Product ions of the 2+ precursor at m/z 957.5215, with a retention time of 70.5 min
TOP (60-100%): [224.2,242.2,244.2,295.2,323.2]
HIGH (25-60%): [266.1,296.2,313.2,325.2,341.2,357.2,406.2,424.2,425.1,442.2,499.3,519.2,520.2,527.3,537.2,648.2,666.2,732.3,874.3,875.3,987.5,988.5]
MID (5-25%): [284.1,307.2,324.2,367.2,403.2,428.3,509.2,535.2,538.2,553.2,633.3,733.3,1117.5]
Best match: GPSVTIEPVSYWVAALPK
Probability: 0.90
Elemental formula: C91H140N20O25
Calculated monoisotopic mass: 1913.0299 Da
Source protein: Zinc chaperone YciC (yciC, P94400)
Residues: 309-326
Species: Bacillus subtilis
Fragment matches: [(244.2, "y2"), (242.2, "b3"), (323.2, "b4-H2O"), (224.2, "b3-H2O"), (313.2, "a4"), (424.2, "b5-H2O"), (537.2, "b6-H2O"), (499.3, "y5"), (666.2, "b7-H2O"), (357.2, "y3"), (442.2, "b5"), (527.3, "a6"), (341.2, "b4"), (428.3, "y4"), (538.2, "b6-H2O isotope")]

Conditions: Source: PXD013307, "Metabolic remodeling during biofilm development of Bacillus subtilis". The sample derives from Bacillus subtilis subsp. subtilis NCIB 3610 = ATCC 6051 = DSM 10. Recorded for this sample: strain: NCIB 3610; material: pellicle biofilm cells; time: 32 h. The proteins were cleaved with trypsin. Tandem mass spectra were obtained by HCD. Fragment m/z values are accurate only to about 0.5.